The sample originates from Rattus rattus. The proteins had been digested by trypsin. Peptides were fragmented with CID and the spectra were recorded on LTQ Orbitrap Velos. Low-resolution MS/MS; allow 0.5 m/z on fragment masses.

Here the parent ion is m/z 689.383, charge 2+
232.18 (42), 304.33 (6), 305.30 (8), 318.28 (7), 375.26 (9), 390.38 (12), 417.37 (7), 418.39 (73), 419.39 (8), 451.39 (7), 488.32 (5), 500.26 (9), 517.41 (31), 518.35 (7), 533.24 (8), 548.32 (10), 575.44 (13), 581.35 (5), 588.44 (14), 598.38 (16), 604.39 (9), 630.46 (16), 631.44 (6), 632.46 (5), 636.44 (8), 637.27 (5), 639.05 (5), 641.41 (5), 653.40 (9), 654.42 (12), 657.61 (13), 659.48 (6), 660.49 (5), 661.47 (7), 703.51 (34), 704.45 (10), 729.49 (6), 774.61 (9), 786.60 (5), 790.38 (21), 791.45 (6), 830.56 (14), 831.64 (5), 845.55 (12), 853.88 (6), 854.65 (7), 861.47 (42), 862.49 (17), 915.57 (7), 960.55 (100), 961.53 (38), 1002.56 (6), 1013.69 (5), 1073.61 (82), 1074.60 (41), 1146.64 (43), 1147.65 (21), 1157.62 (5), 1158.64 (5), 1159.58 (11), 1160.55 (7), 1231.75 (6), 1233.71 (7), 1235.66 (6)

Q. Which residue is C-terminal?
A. R, that is, arginine.

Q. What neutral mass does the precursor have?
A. Result 1376.751 Da; calc: (m/z − 1.00728) × 2.

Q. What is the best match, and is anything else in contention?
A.
* (+304.21)-IVADAASVDGR (99%)

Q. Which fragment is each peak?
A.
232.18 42 y2
304.33 6 n/a
305.30 8 n/a
318.28 7 n/a
375.26 9 n/a
390.38 12 a1
417.37 7 n/a
418.39 73 b1
419.39 8 b1+i
451.39 7 n/a
488.32 5 n/a
500.26 9 n/a
517.41 31 b2
518.35 7 b2+i
533.24 8 y5
548.32 10 n/a
575.44 13 n/a
581.35 5 n/a
588.44 14 b3
598.38 16 n/a
604.39 9 y6
630.46 16 n/a
631.44 6 n/a
632.46 5 n/a
636.44 8 n/a
637.27 5 n/a
639.05 5 n/a
641.41 5 n/a
653.40 9 n/a
654.42 12 n/a
657.61 13 n/a
659.48 6 n/a
660.49 5 n/a
661.47 7 n/a
703.51 34 b4
704.45 10 b4+i
729.49 6 n/a
774.61 9 b5
786.60 5 n/a
790.38 21 y8
791.45 6 y8+i
830.56 14 n/a
831.64 5 n/a
845.55 12 b6
853.88 6 n/a
854.65 7 n/a
861.47 42 y9
862.49 17 y9+i
915.57 7 b7-NH3
960.55 100 y10
961.53 38 y10+i
1002.56 6 n/a
1013.69 5 b8-H2O
1073.61 82 n/a
1074.60 41 n/a
1146.64 43 b9
1147.65 21 b9+i
1157.62 5 n/a
1158.64 5 n/a
1159.58 11 n/a
1160.55 7 n/a
1231.75 6 n/a
1233.71 7 n/a
1235.66 6 n/a

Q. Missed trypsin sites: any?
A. No site was missed.

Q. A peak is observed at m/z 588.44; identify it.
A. m/z 588.44 corresponds to b3, i.e. the first 3 residues (IVA), charge 1+.

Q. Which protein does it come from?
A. von Willebrand factor A domain-containing protein 8 (Vwa8, A0A0G2K3W1, Rattus norvegicus), residues 876 to 886.